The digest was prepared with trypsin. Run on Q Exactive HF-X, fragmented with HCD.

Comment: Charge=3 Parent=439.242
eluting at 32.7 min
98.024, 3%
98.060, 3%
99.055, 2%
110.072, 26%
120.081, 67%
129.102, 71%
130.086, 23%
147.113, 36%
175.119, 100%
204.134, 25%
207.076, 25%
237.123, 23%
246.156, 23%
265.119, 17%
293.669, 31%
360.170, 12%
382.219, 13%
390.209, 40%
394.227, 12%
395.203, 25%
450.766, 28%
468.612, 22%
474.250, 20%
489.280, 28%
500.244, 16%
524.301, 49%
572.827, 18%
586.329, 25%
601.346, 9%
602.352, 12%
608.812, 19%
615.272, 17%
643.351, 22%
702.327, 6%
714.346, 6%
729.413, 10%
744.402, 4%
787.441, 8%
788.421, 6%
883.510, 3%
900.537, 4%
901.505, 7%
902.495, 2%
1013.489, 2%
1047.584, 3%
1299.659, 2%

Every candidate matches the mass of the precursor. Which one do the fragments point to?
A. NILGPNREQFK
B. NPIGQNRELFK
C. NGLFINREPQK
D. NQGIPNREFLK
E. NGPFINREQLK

E fits best. Matching the b and y ions to the spectrum gives 2 for A, 3 for B, 3 for C, 3 for D and 6 for E.

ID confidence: 0.99
Explained peaks:
120.081  F immonium
129.102  y1-H2O
130.086  y1-NH3
147.113  y1
382.219  y9^3
394.227  y6^2
450.766  y7^2
524.301  y8^2
572.827  y9^2
787.441  y6